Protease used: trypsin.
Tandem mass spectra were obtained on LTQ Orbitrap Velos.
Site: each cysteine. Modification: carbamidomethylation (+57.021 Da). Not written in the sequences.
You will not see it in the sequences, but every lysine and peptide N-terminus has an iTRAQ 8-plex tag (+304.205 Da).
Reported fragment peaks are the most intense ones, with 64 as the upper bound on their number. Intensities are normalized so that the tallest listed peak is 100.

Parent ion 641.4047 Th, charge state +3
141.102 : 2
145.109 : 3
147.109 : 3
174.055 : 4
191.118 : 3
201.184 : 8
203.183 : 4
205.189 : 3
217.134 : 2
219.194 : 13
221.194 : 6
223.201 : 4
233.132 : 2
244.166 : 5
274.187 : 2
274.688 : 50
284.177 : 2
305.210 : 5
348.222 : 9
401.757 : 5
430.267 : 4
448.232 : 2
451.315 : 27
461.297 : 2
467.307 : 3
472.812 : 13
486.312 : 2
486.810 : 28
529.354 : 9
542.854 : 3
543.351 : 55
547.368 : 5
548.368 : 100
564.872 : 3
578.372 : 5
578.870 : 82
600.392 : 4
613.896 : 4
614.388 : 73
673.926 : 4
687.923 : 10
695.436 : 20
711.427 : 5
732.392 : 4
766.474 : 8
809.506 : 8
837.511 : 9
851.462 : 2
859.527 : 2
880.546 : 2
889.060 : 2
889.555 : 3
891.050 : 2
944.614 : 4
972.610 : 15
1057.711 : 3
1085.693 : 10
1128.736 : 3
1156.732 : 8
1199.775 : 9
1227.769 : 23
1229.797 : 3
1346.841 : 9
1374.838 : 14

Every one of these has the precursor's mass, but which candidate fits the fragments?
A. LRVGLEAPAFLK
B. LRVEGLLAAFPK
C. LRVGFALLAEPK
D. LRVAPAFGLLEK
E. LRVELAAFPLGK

LRVEGLLAAFPK, listed as B. Ion matches (b and y): 3 for A, 20 for B, 5 for C, 1 for D and 2 for E.

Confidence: high
Ion assignments:
548.368: y2
578.870: b8++
614.388: b9++
543.351: b7++
274.688: y2++
486.810: b6++
451.315: y1
1227.769: b9
695.436: y3
972.610: b6
1374.838: b10
687.923: b10++
1085.693: b7
1199.775: a9
1346.841: a10
348.222: y3++
837.511: y5
766.474: y4
1156.732: b8
305.210: tag ion
401.757: b4++
944.614: a6
430.267: b5++
1128.736: a8
859.527: b5